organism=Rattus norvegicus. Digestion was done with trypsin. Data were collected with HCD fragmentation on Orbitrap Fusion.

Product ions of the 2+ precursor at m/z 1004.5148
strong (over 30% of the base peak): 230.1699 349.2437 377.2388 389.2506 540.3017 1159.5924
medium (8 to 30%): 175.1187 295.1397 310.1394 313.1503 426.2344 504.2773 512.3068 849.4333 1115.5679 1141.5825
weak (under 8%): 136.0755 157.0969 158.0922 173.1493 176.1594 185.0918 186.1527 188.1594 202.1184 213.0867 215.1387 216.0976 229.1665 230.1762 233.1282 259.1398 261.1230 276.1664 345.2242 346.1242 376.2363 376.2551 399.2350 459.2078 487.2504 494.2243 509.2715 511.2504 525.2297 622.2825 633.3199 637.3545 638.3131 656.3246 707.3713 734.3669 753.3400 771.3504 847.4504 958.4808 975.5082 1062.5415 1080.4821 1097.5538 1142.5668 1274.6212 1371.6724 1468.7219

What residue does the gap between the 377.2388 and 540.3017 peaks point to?
The match is tyrosine (Y): gap 163.0629, residue mass 163.0633.

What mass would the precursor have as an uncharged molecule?
Take the m/z, subtract 1.00728, multiply what remains by 2, and you get 2007.015 Da.

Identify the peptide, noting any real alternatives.
[TMT6plex]-FYPPDPSQLTEDITR (confidence 99%)

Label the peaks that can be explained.
  1159.5924 y10+
  230.1699 intact tag
  377.2388 b1+
  349.2437 a1+
  540.3017 b2+
  389.2506 y3+
  512.3068 a2+
  175.1187 y1+
  849.4333 b5+
  313.1503 PSQ internal
  310.1394 PPD internal
  504.2773 y4+
  295.1397 PSQ-H2O internal
  1141.5825 y10-H2O+
  426.2344 PSQL internal
  259.1398 y2-NH3+
  1468.7219 y13+
  734.3669 y6+
  847.4504 y7+
  276.1664 y2+
  346.1242 TED internal
  1062.5415 y9+
  213.0867 PD internal
  185.0918 PS internal
  1142.5668 y10-NH3+
  1371.6724 y12+
  622.2825 PPDPSQ internal
  136.0755 immonium Y
  158.0922 y1-NH3+
  487.2504 y4-NH3+
  459.2078 LTED internal
  633.3199 y5+
  975.5082 y8+
  638.3131 PDPSQL internal
  215.1387 LT internal
  1274.6212 y11+
  525.2297 PDPSQ internal
  637.3545 b3+
  216.0976 SQ internal
  494.2243 PPDPS internal
  656.3246 PSQLTE internal
  261.1230 YP internal
  958.4808 y8-NH3+
  233.1282 YP-CO internal
  157.0969 PS-CO internal

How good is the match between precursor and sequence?
The m/z calculates to 1004.5149, so the error is -0.1 ppm.